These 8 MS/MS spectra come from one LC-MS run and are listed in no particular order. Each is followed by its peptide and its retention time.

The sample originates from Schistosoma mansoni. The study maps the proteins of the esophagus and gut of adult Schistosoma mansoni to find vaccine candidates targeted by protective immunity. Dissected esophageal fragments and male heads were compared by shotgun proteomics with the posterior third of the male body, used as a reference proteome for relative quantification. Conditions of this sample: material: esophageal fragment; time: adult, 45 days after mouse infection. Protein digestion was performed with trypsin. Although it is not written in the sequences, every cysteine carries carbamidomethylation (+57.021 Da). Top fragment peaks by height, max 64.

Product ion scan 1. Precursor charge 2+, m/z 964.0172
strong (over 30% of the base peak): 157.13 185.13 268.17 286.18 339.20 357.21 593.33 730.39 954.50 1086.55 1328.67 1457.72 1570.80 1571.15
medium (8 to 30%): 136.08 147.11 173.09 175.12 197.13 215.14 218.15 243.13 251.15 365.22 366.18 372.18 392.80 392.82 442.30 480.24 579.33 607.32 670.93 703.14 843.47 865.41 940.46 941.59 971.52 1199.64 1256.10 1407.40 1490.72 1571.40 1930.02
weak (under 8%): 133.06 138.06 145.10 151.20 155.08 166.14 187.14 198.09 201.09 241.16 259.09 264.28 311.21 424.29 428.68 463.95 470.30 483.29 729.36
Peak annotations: {"int(TA-CO)": 145.10, "y1": 147.11, "int(TA-H2O)": 155.08, "a2": 157.13, "int(TA)": 173.09, "b2": 185.13, "int(LT-CO)": 187.14, "int(LT-H2O)": 197.13, "int(LT)": 215.14, "y2": 218.15, "int(LE)": 243.13, "int(LH)": 251.15, "int(EE)": 259.09, "b3-H2O": 268.17, "b3": 286.18, "b4-H2O": 339.20, "b4": 357.21, "y3": 365.22, "int(HLD)": 366.18, "int(LEE)": 372.18, "a5": 442.30, "b5": 470.30, "y4": 480.24, "y5": 593.33, "y12^2+": 729.36, "y6": 730.39, "y7": 843.47, "y8-NH3": 954.50, "y8": 971.52, "y9": 1086.55, "y10": 1199.64, "y11": 1328.67, "y12": 1457.72, "y13": 1570.80}
Top hit: ALTALEEIDQLHLDFAK (confidence 0.99)
Retention time: 70.3 min

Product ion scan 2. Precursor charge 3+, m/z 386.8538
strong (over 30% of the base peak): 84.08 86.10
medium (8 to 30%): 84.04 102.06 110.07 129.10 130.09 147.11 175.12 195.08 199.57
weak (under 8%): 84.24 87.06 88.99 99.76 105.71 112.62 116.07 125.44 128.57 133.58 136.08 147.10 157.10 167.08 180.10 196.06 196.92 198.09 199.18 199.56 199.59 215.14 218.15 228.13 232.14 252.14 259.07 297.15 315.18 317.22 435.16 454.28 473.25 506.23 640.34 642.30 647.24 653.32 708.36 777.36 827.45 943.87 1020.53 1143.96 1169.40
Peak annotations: {"Imm-E-H2O": 84.04, "Imm-K-NH3": 84.08, "Imm-L/I": 86.10, "Imm-E": 102.06, "Imm-H": 110.07, "y1-H2O": 129.10, "y1-NH3": 130.09, "y1": 147.11, "a2": 215.14, "y2": 218.15, "y3": 317.22, "y4": 454.28, "y6": 640.34}
Top hit: LEM[+15.9949]EDAHVAK (confidence 0.99)
Retention time: 17.9 min

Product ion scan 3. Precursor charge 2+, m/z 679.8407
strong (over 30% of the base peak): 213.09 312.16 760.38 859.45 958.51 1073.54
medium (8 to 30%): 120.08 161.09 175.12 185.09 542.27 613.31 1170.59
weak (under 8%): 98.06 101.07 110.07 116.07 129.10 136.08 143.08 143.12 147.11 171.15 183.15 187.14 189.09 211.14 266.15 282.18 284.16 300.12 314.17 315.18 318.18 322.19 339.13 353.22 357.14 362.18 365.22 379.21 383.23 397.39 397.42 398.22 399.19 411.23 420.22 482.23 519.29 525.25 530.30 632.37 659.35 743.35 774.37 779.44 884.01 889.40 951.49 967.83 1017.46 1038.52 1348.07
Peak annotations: {"Imm-F": 120.08, "Imm-Y": 136.08, "a2": 161.09, "y1": 175.12, "int(SP)": 185.09, "b2": 189.09, "int(PD)": 213.09, "int(SPD)": 300.12, "int(PDV)": 312.16, "int(DVV)": 314.17, "int(VFA)": 318.18, "y2": 322.19, "y3-NH3": 362.18, "y3": 379.21, "int(SPDV)": 399.19, "int(PDVV)": 411.23, "b5-H2O": 482.23, "y4-NH3": 525.25, "y4": 542.27, "y5": 613.31, "y6-NH3": 743.35, "y6": 760.38, "y7": 859.45, "y8": 958.51, "y9": 1073.54, "y10": 1170.59}
Top hit: TSPDVVFAYGFR (confidence 0.99)
Retention time: 59.6 min

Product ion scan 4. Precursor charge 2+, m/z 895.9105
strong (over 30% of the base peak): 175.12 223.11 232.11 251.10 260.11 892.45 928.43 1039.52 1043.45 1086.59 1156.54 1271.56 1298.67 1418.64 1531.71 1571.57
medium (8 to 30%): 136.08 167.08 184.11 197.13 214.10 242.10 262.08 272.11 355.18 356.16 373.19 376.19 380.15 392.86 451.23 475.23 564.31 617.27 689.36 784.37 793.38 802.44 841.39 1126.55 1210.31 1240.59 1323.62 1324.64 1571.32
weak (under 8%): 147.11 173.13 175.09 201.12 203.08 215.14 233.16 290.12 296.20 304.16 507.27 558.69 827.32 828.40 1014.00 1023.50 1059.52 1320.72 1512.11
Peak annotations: {"Imm-Y": 136.08, "y1": 175.12, "a2": 232.11, "b2-H2O": 242.10, "b2": 260.11, "b3-H2O": 355.18, "b3-NH3": 356.16, "b3": 373.19, "int(LFD)": 376.19, "y4": 507.27, "b5-H2O": 617.27, "y6": 784.37, "y7": 841.39, "y8": 928.43, "y9": 1043.45, "y10": 1156.54, "y11": 1271.56, "y12": 1418.64, "y13": 1531.71}
Top hit: QMLFDLDSGYNAFNR (confidence 0.99)
Retention time: 68.3 min

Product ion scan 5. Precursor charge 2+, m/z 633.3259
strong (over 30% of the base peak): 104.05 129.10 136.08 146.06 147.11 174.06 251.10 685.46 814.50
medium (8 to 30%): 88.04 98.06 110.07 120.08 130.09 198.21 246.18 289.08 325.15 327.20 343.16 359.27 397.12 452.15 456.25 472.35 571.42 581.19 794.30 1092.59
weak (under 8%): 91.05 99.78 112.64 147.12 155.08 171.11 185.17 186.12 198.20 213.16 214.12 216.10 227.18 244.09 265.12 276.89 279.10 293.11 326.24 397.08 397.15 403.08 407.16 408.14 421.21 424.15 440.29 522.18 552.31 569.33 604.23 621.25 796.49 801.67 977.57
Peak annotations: {"Imm-D": 88.04, "Imm-M": 104.05, "y1-H2O": 129.10, "y1-NH3": 130.09, "Imm-Y": 136.08, "a1": 146.06, "y1": 147.11, "b1": 174.06, "int(VL-CO)": 185.17, "int(NV-CO)": 186.12, "int(VL)": 213.16, "int(NV)": 214.12, "int(EN-CO)": 216.10, "int(LL)": 227.18, "int(EN)": 244.09, "y2": 246.18, "int(DY-CO)": 251.10, "int(YE-CO)": 265.12, "int(DY)": 279.10, "b2": 289.08, "int(YE)": 293.11, "int(ENV-H2O)": 325.15, "int(VLL)": 326.24, "int(NVL)": 327.20, "int(ENV)": 343.16, "y3": 359.27, "int(YEN)": 407.16, "int(DYE)": 408.14, "a3": 424.15, "int(NVLL)": 440.29, "b3": 452.15, "int(ENVL)": 456.25, "y4": 472.35, "int(DYEN)": 522.18, "y5": 571.42, "b4": 581.19, "y6": 685.46, "b6": 794.30, "y7-H2O": 796.49, "y7": 814.50, "y8": 977.57, "y9": 1092.59}
Top hit: [+42.0106]-MDYENVLLVK (confidence 0.99)
Retention time: 73.4 min

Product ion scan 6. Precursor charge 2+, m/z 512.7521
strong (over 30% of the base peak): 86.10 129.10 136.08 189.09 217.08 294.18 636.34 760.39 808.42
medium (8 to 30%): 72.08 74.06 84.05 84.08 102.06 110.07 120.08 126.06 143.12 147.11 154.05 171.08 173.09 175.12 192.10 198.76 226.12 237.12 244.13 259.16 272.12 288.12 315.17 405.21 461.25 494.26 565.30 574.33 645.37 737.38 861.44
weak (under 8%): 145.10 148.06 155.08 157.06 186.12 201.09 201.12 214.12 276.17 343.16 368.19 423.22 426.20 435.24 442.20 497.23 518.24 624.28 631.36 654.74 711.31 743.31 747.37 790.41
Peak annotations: {"Imm-T": 74.06, "Imm-E-H2O": 84.05, "Imm-K-NH3": 84.08, "Imm-E": 102.06, "Imm-F": 120.08, "y1-H2O": 129.10, "int(AT-CO)": 145.10, "y1": 147.11, "int(AT-H2O)": 155.08, "int(AT)": 173.09, "a2": 189.09, "int(EA)": 201.09, "int(AAA)": 214.12, "b2": 217.08, "int(ATA-H2O)": 226.12, "int(ATA)": 244.13, "int(AAE)": 272.12, "b3": 288.12, "y2": 294.18, "int(ATAA)": 315.17, "int(AAAE)": 343.16, "y3-H2O": 405.21, "y3": 423.22, "b5-H2O": 442.20, "y4": 494.26, "y5": 565.30, "y6": 636.34, "y7": 737.38, "y8-H2O": 790.41, "y8": 808.42}
Top hit: SEATAAAEFK (confidence 0.99)
Probably co-isolated: YTDALNATR, 2+, precursor 512.76. Ions: y1 175.12, y2 276.17, y4 461.25, y5 574.33, y6 645.37, y7 760.39, y8 861.44
Retention time: 28.0 min

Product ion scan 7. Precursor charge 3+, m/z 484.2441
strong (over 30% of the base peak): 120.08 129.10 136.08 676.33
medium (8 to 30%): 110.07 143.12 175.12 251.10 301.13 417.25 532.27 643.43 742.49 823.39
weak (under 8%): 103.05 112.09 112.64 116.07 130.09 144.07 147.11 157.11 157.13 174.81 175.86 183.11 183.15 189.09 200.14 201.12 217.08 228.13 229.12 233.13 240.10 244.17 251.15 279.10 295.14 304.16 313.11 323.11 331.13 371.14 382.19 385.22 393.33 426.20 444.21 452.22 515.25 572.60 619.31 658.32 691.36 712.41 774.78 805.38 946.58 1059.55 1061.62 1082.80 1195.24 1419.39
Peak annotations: {"Imm-R-NH3": 112.09, "Imm-F": 120.08, "y1-H2O": 157.11, "y1": 175.12, "a2": 189.09, "int(NL-CO)": 200.14, "int(DI-CO)": 201.12, "b2": 217.08, "int(NL)": 228.13, "int(DI)": 229.12, "y2": 304.16, "b3-H2O": 313.11, "b3": 331.13, "y3": 417.25, "b4-H2O": 426.20, "b4": 444.21, "b5": 515.25, "y4": 532.27, "y5": 619.31, "y6-H2O": 658.32, "y6": 676.33, "y7-H2O": 805.38, "y7": 823.39}
Top hit: DTNLALFGSDIER (confidence 0.99)
Retention time: 61.0 min

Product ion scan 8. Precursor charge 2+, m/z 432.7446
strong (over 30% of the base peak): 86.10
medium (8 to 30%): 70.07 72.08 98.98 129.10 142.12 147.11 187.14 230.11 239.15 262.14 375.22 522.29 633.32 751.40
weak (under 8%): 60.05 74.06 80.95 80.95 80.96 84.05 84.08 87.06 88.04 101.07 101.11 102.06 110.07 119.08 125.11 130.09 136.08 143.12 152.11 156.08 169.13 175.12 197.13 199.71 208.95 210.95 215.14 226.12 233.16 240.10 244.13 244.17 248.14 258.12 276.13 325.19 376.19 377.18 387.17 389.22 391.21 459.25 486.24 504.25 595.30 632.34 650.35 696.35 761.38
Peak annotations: {"Imm-T": 74.06, "Imm-Q-NH3": 84.05, "Imm-K-NH3": 84.08, "Imm-L/I": 86.10, "Imm-D": 88.04, "Imm-Q": 101.07, "Imm-K": 101.11, "y1-H2O": 129.10, "y1-NH3": 130.09, "y1": 147.11, "a2": 187.14, "b2-H2O": 197.13, "b2": 215.14, "int(TQ)": 230.11, "y2-H2O": 244.13, "int(QF-CO)": 248.14, "y2": 262.14, "int(QF)": 276.13, "b3-H2O": 325.19, "y3": 375.22, "int(FLD)": 376.19, "int(TQF)": 377.18, "int(QFL)": 389.22, "int(QFLD)": 504.25, "y4": 522.29, "y5-H2O": 632.34, "y5-NH3": 633.32, "y5": 650.35, "y6": 751.40}
Top hit: LTQFLDK (confidence 0.99)
Retention time: 36.5 min